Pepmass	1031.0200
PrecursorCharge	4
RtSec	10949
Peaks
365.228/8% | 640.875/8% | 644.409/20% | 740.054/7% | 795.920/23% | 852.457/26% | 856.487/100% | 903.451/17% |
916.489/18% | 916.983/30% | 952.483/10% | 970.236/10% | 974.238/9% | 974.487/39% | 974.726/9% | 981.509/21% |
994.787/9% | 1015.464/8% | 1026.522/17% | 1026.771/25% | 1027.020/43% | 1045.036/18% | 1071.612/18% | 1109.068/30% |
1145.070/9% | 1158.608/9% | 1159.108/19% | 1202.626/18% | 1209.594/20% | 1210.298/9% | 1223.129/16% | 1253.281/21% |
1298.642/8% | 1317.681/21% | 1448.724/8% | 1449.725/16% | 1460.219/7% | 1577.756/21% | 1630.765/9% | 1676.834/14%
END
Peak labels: y(6) at 644.41 | y(8) +PD at 856.49 | y(10) +SK at 1071.61 | y(12) +DM at 1317.68 | y(13) +M at 1448.72 | y(14) +E at 1577.76 | y(15) +V at 1676.83 | y(16)++ +Q(deam) at 903.45 | y(21)++ at 1209.59 | y(33)+++ at 1298.64 | y(33)++++ at 974.24 | b(3) +KVH at 365.23 | b(13)++ at 795.92 | b(14)++ +L at 852.46 | b(15)++ +Q at 916.49 | b(17)++ +EQ at 1045.04 | b(18)++ +Q at 1109.07 | b(19)++ +V at 1158.61 | b(20)++ +Q(deam) at 1223.13 | b(24)++ at 1460.22 | prec-H2O++++ at 1026.52 | prec-NH3++++ at 1026.77 | b(15)++ 13C at 916.98 | y(33)++++ 13C at 974.49 | prec-NH3++++ 13C at 1027.02 | b(19)++ 13C at 1159.11
Best match: KVHEEEIRELQAQLQEQQVQ(deam)VEMDMSKPDLTAALR (about even); alternatively KVHEEEIRELQAQLQ(deam)EQQVQVEMDMSKPDLTAALR (less likely); alternatively KVHEEEIRELQAQLQEQQ(deam)VQVEMDMSKPDLTAALR (less likely); alternatively KVHEEEIRELQAQLQEQQVQVEMDMSKPDLTAALR picked at isotope +1 (less likely)
Protein: Desmin (DES, P17661)
Taxon: Homo sapiens
Neutral mass: 4120.051 Da

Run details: The origin of the sample is Homo sapiens. Sample details: material: saphenous vein tissue; clinical group: varicose vein; extract: 4 M guanidine hydrochloride extract. The proteins had been digested by trypsin. Fragmented by HCD.